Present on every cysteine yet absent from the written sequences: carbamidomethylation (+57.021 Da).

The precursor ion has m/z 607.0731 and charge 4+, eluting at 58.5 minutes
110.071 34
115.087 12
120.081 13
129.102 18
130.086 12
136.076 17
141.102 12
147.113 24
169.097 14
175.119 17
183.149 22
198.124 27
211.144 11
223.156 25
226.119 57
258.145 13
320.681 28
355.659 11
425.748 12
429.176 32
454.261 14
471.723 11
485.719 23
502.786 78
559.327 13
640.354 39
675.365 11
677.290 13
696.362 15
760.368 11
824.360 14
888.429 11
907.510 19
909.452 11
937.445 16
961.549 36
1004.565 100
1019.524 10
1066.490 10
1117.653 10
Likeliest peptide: LPQPAESSTHM[Oxidation]LLPGPLHSLQR, high
Chemical formula: C106H173N31O32S
Theoretical neutral mass: 2424.2584 Da
Precursor mass error: +2.0 ppm
Explained intensity: 60%
Source protein: Nesprin-2 (SYNE2, Q8WXH0)
Position in protein: 5456-5477
Neutral mass: 2424.263 Da
Order taken from the database: L1-P2, P4-L12, P16-L17, H18-Q21
Assigned peaks:
110.071 34 imm(H)
115.087 12 ?
120.081 13 ?
129.102 18 ?
130.086 12 ?
136.076 17 ?
141.102 12 internal-PA-CO
147.113 24 ?
169.097 14 internal-PA
175.119 17 y1
183.149 22 a2
198.124 27 internal-PQ-CO
211.144 11 b2
223.156 25 ?
226.119 57 internal-PQ
258.145 13 ?
320.681 28 y5++
355.659 11 ?
425.748 12 y7++
429.176 32 ?
454.261 14 y8++
471.723 11 ?
485.719 23 ?
502.786 78 y9++
559.327 13 y10++
640.354 39 y5
675.365 11 ?
677.290 13 ?
696.362 15 y19+++
760.368 11 ?
824.360 14 ?
888.429 11 ?
907.510 19 y8
909.452 11 ?
937.445 16 ?
961.549 36 ?
1004.565 100 y9
1019.524 10 ?
1066.490 10 ?
1117.653 10 y10

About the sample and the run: In terms of species, the sample is from Homo sapiens. Experimental condition: clinical group: histologically normal; time: adult; material: natural killer cells; extract: SDS-PAGE gel protein fractionation; method: gel fractionation, LTQ Orbitrap Elite; fraction: 06. Enzyme used for proteolysis: trypsin. Spectra were acquired by HCD fragmentation.